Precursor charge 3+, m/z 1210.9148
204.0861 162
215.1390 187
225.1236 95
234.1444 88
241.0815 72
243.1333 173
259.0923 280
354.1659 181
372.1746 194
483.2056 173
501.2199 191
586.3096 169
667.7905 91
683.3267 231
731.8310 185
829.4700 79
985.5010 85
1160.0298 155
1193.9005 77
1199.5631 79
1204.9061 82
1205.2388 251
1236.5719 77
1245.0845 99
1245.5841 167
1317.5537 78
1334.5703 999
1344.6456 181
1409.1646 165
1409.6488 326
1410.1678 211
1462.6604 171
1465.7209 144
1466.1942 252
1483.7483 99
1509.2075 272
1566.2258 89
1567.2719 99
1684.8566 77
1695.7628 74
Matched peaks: y12+ 1334.5703 | int. EE 259.0923 | y29++ 1509.2075 | parent-NH3+++ 1205.2388 | b6-H2O+ 683.3267 | b3+ 372.1746 | b4+ 501.2199 | a2+ 215.1390 | y13++ 731.8310 | y26++ 1344.6456 | b3-H2O+ 354.1659 | b2+ 243.1333 | b4-H2O+ 483.2056 | y13+ 1462.6604 | y24++ isotope 1245.5841 | y27++ 1409.1646 | y22++ 1160.0298 | y28++ 1465.7209 | y24++ 1245.0845 | b2-H2O+ 225.1236 | y12++ 667.7905 | y2+ 234.1444 | parent-H2O+++ 1204.9061 | b11+ 1199.5631 | y12-NH3+ 1317.5537 | y24-NH3++ 1236.5719 | int. EE-H2O 241.0815
Peptide: ELEELSLEAQGIGADRDAATVKPTENNEEESASK
Estimated confidence: 90%
Other possibilities: none
Formula: C149H244N42O63; Precursor error: +1.2 ppm; Explained intensity: 74%; Backbone bonds with an ion: 13 of 33; Precursor neutral mass: 3629.723 Da; Stretches of unproven order: E1-L2, A9-Q10, G13-V21, P23-A32, S33-K34

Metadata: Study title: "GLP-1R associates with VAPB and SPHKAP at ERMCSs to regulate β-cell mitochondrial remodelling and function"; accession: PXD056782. Species: Rattus norvegicus. The sample: material: beta cell line (insulinoma cells); extract: anti-FLAG co-immunoprecipitate, on-bead tryptic digest. The sample was digested using trypsin. Spectra were acquired by HCD fragmentation; the instrument was Q Exactive.